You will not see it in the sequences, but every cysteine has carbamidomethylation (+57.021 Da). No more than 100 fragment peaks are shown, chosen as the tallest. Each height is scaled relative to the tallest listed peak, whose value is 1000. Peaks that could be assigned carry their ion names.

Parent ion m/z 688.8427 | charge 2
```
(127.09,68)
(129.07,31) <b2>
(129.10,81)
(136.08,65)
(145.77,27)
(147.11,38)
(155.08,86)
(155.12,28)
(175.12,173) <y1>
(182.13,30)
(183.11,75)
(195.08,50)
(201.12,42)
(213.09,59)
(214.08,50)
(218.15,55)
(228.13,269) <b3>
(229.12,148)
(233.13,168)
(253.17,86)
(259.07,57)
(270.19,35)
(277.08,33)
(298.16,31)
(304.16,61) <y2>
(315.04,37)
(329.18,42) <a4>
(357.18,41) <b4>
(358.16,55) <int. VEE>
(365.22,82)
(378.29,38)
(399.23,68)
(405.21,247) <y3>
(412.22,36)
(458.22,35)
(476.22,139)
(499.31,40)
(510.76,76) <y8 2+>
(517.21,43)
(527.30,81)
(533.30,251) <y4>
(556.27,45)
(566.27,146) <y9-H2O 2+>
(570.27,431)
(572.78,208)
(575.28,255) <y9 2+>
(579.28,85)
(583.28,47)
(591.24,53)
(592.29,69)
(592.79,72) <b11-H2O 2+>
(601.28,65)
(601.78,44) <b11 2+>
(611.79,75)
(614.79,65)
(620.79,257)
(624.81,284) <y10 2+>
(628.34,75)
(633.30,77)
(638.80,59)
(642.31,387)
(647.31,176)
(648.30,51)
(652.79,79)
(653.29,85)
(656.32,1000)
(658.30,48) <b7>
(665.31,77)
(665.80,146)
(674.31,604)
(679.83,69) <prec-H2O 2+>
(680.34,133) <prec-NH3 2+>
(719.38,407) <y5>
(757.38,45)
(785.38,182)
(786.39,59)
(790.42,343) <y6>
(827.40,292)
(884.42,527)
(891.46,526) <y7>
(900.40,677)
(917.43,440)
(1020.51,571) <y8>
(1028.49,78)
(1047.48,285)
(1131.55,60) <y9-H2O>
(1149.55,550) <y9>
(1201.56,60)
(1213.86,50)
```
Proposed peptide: GAVEETAWKTER (almost certain)
Modifications: none
Molecular formula: C59H93N17O21
Precursor error: -1.7 ppm
Share of listed intensity explained: 35%
Protein: bMERB domain-containing protein 1 (BMERB1, Q96MC5)
Position in protein: 21-32
Species: Homo sapiens
Precursor neutral mass: 1375.671 Da
Order not fixed by the main ion series: G1-A2

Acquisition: Derived from Homo sapiens. The experiment used HCD for fragmentation.